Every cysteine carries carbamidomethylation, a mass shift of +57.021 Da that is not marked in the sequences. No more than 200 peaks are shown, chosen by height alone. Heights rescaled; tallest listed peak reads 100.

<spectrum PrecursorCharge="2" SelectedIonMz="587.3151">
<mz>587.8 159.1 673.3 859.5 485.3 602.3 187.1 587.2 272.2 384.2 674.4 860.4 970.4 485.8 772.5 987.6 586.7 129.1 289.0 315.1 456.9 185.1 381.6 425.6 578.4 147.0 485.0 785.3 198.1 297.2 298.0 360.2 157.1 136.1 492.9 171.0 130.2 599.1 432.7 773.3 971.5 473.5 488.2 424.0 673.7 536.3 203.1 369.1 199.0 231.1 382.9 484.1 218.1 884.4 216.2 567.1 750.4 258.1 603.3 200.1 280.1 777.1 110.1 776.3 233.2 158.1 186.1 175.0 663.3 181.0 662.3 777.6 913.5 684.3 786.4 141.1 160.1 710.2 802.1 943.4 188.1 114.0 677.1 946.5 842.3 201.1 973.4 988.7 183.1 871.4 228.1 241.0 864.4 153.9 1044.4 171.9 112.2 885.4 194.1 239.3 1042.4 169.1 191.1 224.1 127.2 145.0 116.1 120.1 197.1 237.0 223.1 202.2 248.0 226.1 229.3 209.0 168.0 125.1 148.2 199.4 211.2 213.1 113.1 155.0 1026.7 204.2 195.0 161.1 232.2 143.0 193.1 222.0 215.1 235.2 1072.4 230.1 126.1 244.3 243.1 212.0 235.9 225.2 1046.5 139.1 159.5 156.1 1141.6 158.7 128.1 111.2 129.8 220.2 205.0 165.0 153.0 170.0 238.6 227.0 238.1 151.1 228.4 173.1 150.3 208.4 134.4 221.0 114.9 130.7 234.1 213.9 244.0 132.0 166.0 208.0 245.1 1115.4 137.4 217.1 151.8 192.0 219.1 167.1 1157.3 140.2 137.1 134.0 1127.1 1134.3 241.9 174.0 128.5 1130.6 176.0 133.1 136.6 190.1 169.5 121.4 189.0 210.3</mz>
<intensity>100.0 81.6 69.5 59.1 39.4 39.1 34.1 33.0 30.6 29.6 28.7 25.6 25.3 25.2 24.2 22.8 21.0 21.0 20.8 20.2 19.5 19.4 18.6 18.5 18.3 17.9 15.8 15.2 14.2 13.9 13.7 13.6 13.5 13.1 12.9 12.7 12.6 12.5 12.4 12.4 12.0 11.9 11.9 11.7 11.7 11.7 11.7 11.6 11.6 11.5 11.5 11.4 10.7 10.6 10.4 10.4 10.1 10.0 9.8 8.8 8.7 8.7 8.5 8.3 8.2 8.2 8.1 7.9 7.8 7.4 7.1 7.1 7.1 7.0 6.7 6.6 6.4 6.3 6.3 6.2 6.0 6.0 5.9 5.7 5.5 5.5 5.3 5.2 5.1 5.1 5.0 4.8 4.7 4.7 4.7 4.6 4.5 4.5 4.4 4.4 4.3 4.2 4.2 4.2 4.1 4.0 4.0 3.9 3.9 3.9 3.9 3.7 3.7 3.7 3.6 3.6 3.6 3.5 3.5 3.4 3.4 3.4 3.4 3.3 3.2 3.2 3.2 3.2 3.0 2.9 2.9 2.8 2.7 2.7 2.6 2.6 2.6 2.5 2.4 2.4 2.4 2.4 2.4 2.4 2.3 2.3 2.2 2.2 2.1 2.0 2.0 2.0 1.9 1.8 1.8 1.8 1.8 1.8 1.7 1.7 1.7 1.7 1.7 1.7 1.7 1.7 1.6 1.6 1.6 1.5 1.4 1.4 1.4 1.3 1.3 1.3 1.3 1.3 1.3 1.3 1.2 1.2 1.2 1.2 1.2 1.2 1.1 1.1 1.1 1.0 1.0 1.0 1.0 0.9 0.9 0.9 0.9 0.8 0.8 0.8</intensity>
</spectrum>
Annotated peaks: y1 (147.0) | y2 (218.1) | y4 (360.2) | y5 (488.2) | y6 (602.3) | y7 (673.3) | y8 (772.5) | y9 (859.5) | y10 (987.6) | b2 (187.1) | b3 (315.1) | y1-18 (129.1) | y3-17 (272.2) | y10-17 (970.4) | b2-18 (169.1) | b3-18 (297.2) | b4-18 (384.2) | a2 (159.1) | prec-18^2 (578.4) | y6 iso1 (603.3) | y8 iso1 (773.3) | y9 iso1 (860.4) | y10-17 iso1 (971.5) | y10 iso1 (988.7)
Likeliest peptide: SVQSVANQAAAK, probability 99%
Modifications: none; Monoisotopic mass: 1172.6149 Da; Mass error: +0.6 ppm; Explained intensity: 35%; Bond coverage: 9 of 11; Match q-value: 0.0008; Observed mass: 1172.616 Da; Stretches of unproven order: S1-V2

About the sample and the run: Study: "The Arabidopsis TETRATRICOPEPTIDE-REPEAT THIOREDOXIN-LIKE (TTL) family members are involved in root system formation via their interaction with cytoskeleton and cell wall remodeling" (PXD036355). organism=Arabidopsis thaliana. Digestion was done with trypsin. The instrument used was Orbitrap Fusion. Fragments were measured at unit resolution, so match them within 0.5 m/z.